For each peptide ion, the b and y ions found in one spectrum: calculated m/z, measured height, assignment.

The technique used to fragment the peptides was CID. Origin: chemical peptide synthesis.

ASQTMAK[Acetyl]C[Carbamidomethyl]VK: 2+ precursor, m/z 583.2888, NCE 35
1019.465 <5000> = b9
1007.501 <100> = y8
920.396 <400> = b8
879.443 <4800> = y7
778.395 <4700> = y6
760.366 <1899> = b7
647.354 <10000> = y5
590.260 <200> = b6
576.317 <3401> = y4
547.770 <1700> = y9^2
519.223 <4199> = b5
510.236 <400> = b9^2
504.254 <4099> = y8^2
440.225 <300> = y7^2
406.212 <4600> = y3
389.701 <900> = y6^2
388.183 <1700> = b4
287.135 <500> = b3
246.181 <200> = y2

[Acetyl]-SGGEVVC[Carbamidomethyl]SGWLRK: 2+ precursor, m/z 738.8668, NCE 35
1330.621 <900> = b12
1233.641 <200> = y10
1174.520 <100> = b11
1104.598 <1600> = y9
1061.436 <300> = b10
1005.530 <6899> = y8
906.461 <10000> = y7
875.356 <200> = b9
818.335 <100> = b8
746.431 <2100> = y6
731.303 <100> = b7
674.346 <2200> = y12^2
665.814 <400> = b12^2
659.399 <2200> = y5
645.835 <1200> = y11^2
617.324 <700> = y10^2
602.377 <1000> = y4
571.272 <1500> = b6
552.803 <2400> = y9^2
503.269 <1000> = y8^2
472.204 <4199> = b5
453.734 <1100> = y7^2
416.298 <800> = y3
373.719 <500> = y6^2
373.135 <3999> = b4
303.214 <700> = y2
244.093 <2000> = b3

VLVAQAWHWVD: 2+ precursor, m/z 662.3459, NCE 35
1190.647 <300> = b10
1111.532 <400> = y9
1091.578 <1300> = b9
1012.464 <500> = y8
941.426 <300> = y7
905.499 <500> = b8
813.368 <400> = y6
768.440 <600> = b7
742.331 <500> = y5
612.812 <900> = y10^2
595.827 <6001> = b10^2
582.361 <10000> = b6
556.251 <1200> = y4
546.293 <3000> = b9^2
511.324 <200> = b5
506.735 <300> = y8^2
471.217 <100> = y7^2
419.193 <200> = y3
383.265 <200> = b4
312.228 <200> = b3
213.160 <200> = b2

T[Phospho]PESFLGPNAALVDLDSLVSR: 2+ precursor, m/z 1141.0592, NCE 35
1874.002 <2000> = y18
1786.970 <600> = y17
1720.783 <300> = b16
1639.901 <2700> = y16
1605.756 <200> = b15
1526.817 <10000> = y15
1492.672 <300> = b14
1469.796 <5200> = y14
1377.645 <600> = b13
1372.743 <400> = y13
1278.577 <400> = b12
1258.700 <1700> = y12
1187.663 <3701> = y11
1165.493 <100> = b11
1116.626 <4299> = y10
1094.455 <500> = b10
1050.552 <1400> = y20^2
1023.418 <400> = b9
1003.542 <4399> = y9
1002.026 <700> = y19^2
937.505 <7998> = y18^2
909.375 <300> = b8
904.473 <8599> = y8
893.989 <700> = y17^2
820.454 <1000> = y16^2
812.323 <300> = b7
789.446 <2600> = y7
763.912 <400> = y15^2
755.301 <400> = b6
735.402 <700> = y14^2
676.362 <1700> = y6
642.217 <200> = b5
629.854 <300> = y12^2
594.335 <100> = y11^2
561.336 <2800> = y5
558.817 <100> = y10^2
495.149 <100> = b4
474.303 <500> = y4
408.117 <300> = b3
361.219 <500> = y3

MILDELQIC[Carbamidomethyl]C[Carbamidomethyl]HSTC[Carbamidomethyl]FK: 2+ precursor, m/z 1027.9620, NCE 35
1908.811 <400> = b15
1810.792 <300> = y14
1761.743 <500> = b14
1697.708 <800> = y13
1601.712 <700> = b13
1582.681 <800> = y12
1500.664 <900> = b12
1453.638 <2500> = y11
1413.632 <1500> = b11
1340.554 <4500> = y10
1276.573 <400> = b10
1212.496 <6699> = y9
1116.543 <300> = b9
1099.412 <10000> = y8
962.442 <800> = y15^2
956.512 <1400> = b8
954.909 <200> = b15^2
939.381 <2800> = y7
905.900 <4800> = y14^2
881.375 <200> = b14^2
849.358 <1500> = y13^2
843.428 <1700> = b7
791.844 <2600> = y12^2
779.350 <1700> = y6
750.836 <200> = b12^2
727.323 <800> = y11^2
715.370 <1200> = b6
670.781 <300> = y10^2
642.292 <2000> = y5
606.752 <200> = y9^2
602.285 <1200> = b5
555.260 <1000> = y4
473.243 <500> = b4
454.212 <700> = y3
358.216 <600> = b3
294.181 <100> = y2

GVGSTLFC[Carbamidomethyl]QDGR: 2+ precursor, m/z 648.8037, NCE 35
1140.510 <1200> = y10
1122.488 <200> = b11
1083.489 <300> = y9
1065.467 <1300> = b10
996.457 <2200> = y8
950.440 <500> = b9
895.409 <3101> = y7
822.381 <500> = b8
782.325 <10000> = y6
662.351 <500> = b7
635.257 <5400> = y5
620.293 <400> = y11^2
570.759 <3101> = y10^2
542.248 <700> = y9^2
515.282 <1500> = b6
498.732 <500> = y8^2
475.226 <1700> = y4
448.208 <300> = y7^2
402.198 <300> = b5
347.167 <800> = y3
301.151 <300> = b4
232.140 <1200> = y2
214.119 <100> = b3

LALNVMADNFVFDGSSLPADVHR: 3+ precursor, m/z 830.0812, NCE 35
1450.703 <100> = b13
1300.628 <100> = y12
1188.608 <600> = b11
1153.560 <900> = y11
1152.557 <1200> = y21^2
1096.016 <2700> = y20^2
1089.540 <200> = b10
989.460 <10000> = y18^2
981.511 <300> = y9
923.940 <3601> = y17^2
894.479 <300> = y8
888.421 <1801> = y16^2
807.447 <400> = y7
713.401 <200> = b7
700.352 <300> = y13^2
694.363 <2700> = y6
650.818 <400> = y12^2
642.364 <400> = b6
597.310 <200> = y5
526.273 <100> = y4
519.770 <300> = y10^2
511.324 <1000> = b5
447.743 <100> = y8^2
412.255 <300> = b4
411.246 <200> = y3
347.685 <200> = y6^2
299.159 <200> = y5^2

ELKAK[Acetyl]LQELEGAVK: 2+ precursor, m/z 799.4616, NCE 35
1451.810 <1500> = b13
1355.789 <500> = y12
1352.742 <1500> = b12
1281.705 <200> = b11
1227.694 <8701> = y11
1224.683 <1500> = b10
1156.657 <6499> = y10
1095.641 <1000> = b9
986.552 <7900> = y9
982.557 <1200> = b8
873.468 <5000> = y8
853.514 <900> = b7
745.409 <2700> = y7
734.940 <7798> = y13^2
726.409 <1300> = b13^2
725.456 <2000> = b6
678.398 <10000> = y12^2
676.875 <800> = b12^2
641.356 <400> = b11^2
616.366 <2100> = y6
614.351 <500> = y11^2
612.845 <400> = b10^2
612.372 <2300> = b5
578.832 <100> = y10^2
503.282 <1600> = y5
491.782 <100> = b8^2
442.266 <1100> = b4
374.240 <2000> = y4
371.229 <600> = b3
317.218 <400> = y3
246.181 <400> = y2
243.134 <100> = b2